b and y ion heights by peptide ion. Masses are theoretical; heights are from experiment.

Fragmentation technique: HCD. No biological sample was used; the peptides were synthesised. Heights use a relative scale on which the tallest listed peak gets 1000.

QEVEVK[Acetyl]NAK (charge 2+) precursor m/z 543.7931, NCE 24
730.409=1000 <y6>,
502.298=930 <y4>,
829.478=790 <y7>,
601.367=760 <y5>,
258.108=360 <b2>,
415.243=330 <y7++>,
332.193=260 <y3>,
147.113=190 <y1>,
357.177=110 <b3>,
365.708=100 <y6++>,
218.150=90 <y2>,
958.520=70 <y8>,
486.219=30 <b4>

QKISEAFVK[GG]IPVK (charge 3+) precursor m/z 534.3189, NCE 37
343.234=1000 <y3>,
698.456=440 <y5>,
456.318=280 <y4>,
147.113=270 <y1>,
797.524=260 <y6>,
804.425=90 <b7>,
246.181=80 <y2>,
657.357=80 <b6>,
944.593=80 <y7>,
399.266=60 <y6++>,
370.245=40 <b3>,
257.161=30 <b2>,
903.493=30 <b8>,
586.320=20 <b5>

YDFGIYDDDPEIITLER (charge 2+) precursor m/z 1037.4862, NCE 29
970.557=1000 <y8>,
1478.701=690 <y12>,
483.187=350 <b4>,
1315.638=340 <y11>,
518.293=290 <y4>,
279.098=270 <b2>,
631.377=220 <y5>,
1200.611=190 <y10>,
596.271=180 <b5>,
1085.584=170 <y9>,
175.119=110 <y1>,
744.461=100 <y6>,
1648.807=80 <y14>,
304.162=70 <y2>,
417.246=70 <y3>,
426.166=70 <b3>,
1591.785=50 <y13>,
873.504=30 <y7>,
759.335=20 <b6>,
1104.416=20 <b9>,
485.782=10 <y8++>,
739.854=10 <y12++>,
874.362=10 <b7>,
898.441=10 <y15++>

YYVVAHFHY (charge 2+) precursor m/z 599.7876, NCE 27
872.441=1000 <y7>,
327.134=850 <b2>,
773.373=690 <y6>,
674.305=500 <y5>,
426.202=310 <b3>,
436.724=290 <y7++>,
603.267=220 <y4>,
518.256=210 <y8++>,
1035.505=190 <y8>,
319.140=170 <y2>,
466.208=140 <y3>,
509.251=130 <b8++>,
182.081=90 <y1>,
387.190=50 <y6++>,
1017.494=50 <b8>,
337.656=40 <y5++>,
525.271=40 <b4>,
733.367=40 <b6>,
880.435=40 <b7>

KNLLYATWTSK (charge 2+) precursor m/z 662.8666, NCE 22
1196.631=1000 <y10>,
856.420=826 <y7>,
693.357=508 <y6>,
469.313=445 <b4>,
969.504=445 <y8>,
1082.588=413 <y9>,
632.377=286 <b5>,
356.229=270 <b3>,
234.145=254 <y2>,
622.320=222 <y5>,
243.145=206 <b2>,
335.193=191 <y3>,
521.272=143 <y4>,
147.113=127 <y1>,
703.414=127 <b6>,
1091.588=111 <b9>,
1178.620=111 <b10>,
804.461=79 <b7>,
990.541=79 <b8>,
598.819=32 <y10++>,
546.298=16 <b9++>

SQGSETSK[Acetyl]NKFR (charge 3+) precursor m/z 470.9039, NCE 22
598.307=1000 <y10++>,
216.098=180 <b2>,
569.796=50 <y9++>,
461.759=40 <y7++>,
526.280=20 <y8++>,
273.119=10 <b3>

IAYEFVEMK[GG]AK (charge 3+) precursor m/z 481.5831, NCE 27
720.371=1000 <y5>,
591.328=630 <y4>,
460.288=360 <y3>,
624.303=270 <b5>,
966.508=250 <y7>,
819.439=200 <y6>,
477.234=190 <b4>,
185.128=180 <b2>,
218.150=120 <y2>,
147.113=90 <y1>,
723.371=80 <b6>,
1095.550=80 <y8>,
348.192=70 <b3>,
629.810=50 <y9++>,
665.329=50 <y10++>,
296.168=40 <y4++>,
483.758=40 <y7++>,
852.414=40 <b7>,
410.223=30 <y6++>,
548.279=20 <y8++>

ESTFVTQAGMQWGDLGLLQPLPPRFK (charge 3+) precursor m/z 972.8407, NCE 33
644.388=1000 <y5>,
854.525=840 <y7>,
982.583=210 <y8>,
1265.773=200 <y11>,
1095.667=180 <y9>,
1550.905=180 <y14>,
1378.857=140 <y12>,
318.130=120 <b3>,
1736.985=110 <y15>,
217.082=60 <b2>,
465.198=60 <b4>,
547.335=60 <y4>,
1493.884=50 <y13>,
1865.043=50 <y16>,
147.113=40 <y1>,
294.181=40 <y2>,
450.282=40 <y3>,
1062.575=40 <y19++>,
1177.128=40 <y21++>,
322.698=30 <y5++>,
757.472=30 <y6>,
868.996=30 <y15++>,
1208.751=30 <y10>,
548.337=20 <y9++>,
933.025=20 <y16++>,
1027.056=20 <y18++>,
1126.604=20 <y20++>

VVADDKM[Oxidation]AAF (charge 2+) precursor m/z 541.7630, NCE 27
884.382=1000 <y8>,
199.144=560 <b2>,
166.086=200 <y1>,
813.345=170 <y7>,
917.440=130 <b9>,
423.705=110 <b8++>,
846.403=110 <b8>,
983.450=100 <y9>,
237.123=80 <y2>,
270.181=70 <b3>,
698.318=70 <y6>,
492.229=50 <y9++>,
459.223=40 <b9++>,
583.291=30 <y5>,
388.186=20 <b7++>,
442.695=20 <y8++>,
455.196=20 <y4>,
628.330=20 <b6>,
775.365=20 <b7>,
500.235=10 <b5>

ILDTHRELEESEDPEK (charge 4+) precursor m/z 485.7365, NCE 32
373.208=1000 <y3>,
618.815=320 <b10++>,
554.293=270 <b9++>,
488.235=230 <y4>,
147.113=220 <y1>,
662.331=160 <b11++>,
704.310=140 <y6>,
187.108=120 <y3++>,
433.230=120 <b7++>,
617.278=120 <y5>,
276.155=100 <y2>,
609.618=100 <y15+++>,
227.175=90 <b2>,
489.772=90 <b8++>,
342.202=50 <b3>,
726.852=40 <b12++>,
799.868=40 <y13++>,
833.352=40 <y7>,
857.382=40 <y14++>,
865.453=40 <b7>,
369.865=30 <b9+++>,
533.581=30 <y13+++>,
571.924=30 <y14+++>,
749.344=30 <y12++>,
244.621=20 <y4++>,
580.309=20 <b5>,
680.815=20 <y11++>,
784.365=20 <b13++>,
978.537=20 <b8>,
1107.579=20 <b9>,
352.659=10 <y6++>

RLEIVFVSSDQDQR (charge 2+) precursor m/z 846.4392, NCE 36
303.178=1000 <y2>,
1389.701=328 <b12>,
1146.615=259 <b10>,
175.119=224 <y1>,
546.263=224 <y4>,
1081.491=121 <y9>,
399.235=86 <b3>,
611.388=86 <b5>,
1180.559=86 <y10>,
758.456=69 <b6>,
857.524=69 <b7>,
1293.643=69 <y11>,
1535.770=69 <y13>,
835.354=34 <y7>,
934.422=34 <y8>,
512.319=17 <b4>,
1422.686=17 <y12>,
1517.759=17 <b13>

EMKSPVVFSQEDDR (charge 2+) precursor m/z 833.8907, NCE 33
1191.564=1000 <y10>,
1278.596=450 <y11>,
476.217=350 <b4>,
896.374=350 <y7>,
290.146=310 <y2>,
995.443=270 <y8>,
175.119=230 <y1>,
749.306=200 <y6>,
1094.511=90 <y9>,
389.185=80 <b3>,
703.849=80 <y12++>,
596.286=70 <y10++>,
405.173=60 <y3>,
261.090=40 <b2>,
534.215=40 <y4>,
662.274=40 <y5>,
1406.691=40 <y12>,
672.339=20 <b6>,
769.369=20 <y13++>,
771.407=20 <b7>,
573.270=10 <b5>,
639.802=10 <y11++>

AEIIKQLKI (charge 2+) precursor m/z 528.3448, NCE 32
201.087=1000 <b2>,
629.434=590 <y5>,
742.519=570 <y6>,
314.171=520 <b3>,
855.603=370 <y7>,
428.305=270 <y7++>,
260.197=260 <y2>,
796.493=250 <b7>,
683.409=230 <b6>,
501.340=130 <y4>,
492.826=120 <y8++>,
132.102=90 <y1>,
427.255=90 <b4>,
371.763=80 <y6++>,
373.281=80 <y3>,
555.350=40 <b5>,
462.797=30 <b8++>,
924.588=30 <b8>,
984.645=30 <y8>,
315.221=20 <y5++>